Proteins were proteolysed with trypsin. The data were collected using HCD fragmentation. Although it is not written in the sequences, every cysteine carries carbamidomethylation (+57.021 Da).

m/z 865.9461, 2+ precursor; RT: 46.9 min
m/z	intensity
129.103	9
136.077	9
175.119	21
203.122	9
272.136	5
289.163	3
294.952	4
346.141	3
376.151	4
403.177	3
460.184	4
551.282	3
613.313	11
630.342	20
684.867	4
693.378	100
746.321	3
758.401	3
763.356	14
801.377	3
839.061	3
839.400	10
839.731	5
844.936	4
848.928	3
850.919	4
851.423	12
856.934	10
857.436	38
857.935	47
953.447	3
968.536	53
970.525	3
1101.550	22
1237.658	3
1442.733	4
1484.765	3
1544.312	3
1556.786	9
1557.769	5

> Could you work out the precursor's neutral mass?
(m/z − 1.00728) × 2 = 1729.878 Da.

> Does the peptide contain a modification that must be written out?
No, none to report.

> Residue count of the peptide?
Residue count: 14.

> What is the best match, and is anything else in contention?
{"MVDNFRPLQPLMNR": "firm, 99%"}

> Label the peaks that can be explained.
y1 = 175.119; a2 = 203.122; y2-NH3 = 272.136; y2 = 289.163; b3 = 346.141; y3-NH3 = 403.177; b4 = 460.184; b9²⁺ = 551.282; y5-NH3 = 613.313; y5 = 630.342; y11-NH3²⁺ = 684.867; y11²⁺ = 693.378; y6 = 758.401; b6 = 763.356; p-H2O²⁺ = 856.934; p-NH3²⁺ = 857.436; p-NH3²⁺ M+1 = 857.935; y8 = 968.536; b9 = 1101.550; b12 = 1442.733; b13 = 1556.786

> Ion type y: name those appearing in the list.
y1, y2, y5, y6, y8 and y11.

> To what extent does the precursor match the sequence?
Referenced to the computed m/z of 865.9451, the error is +1.2 ppm.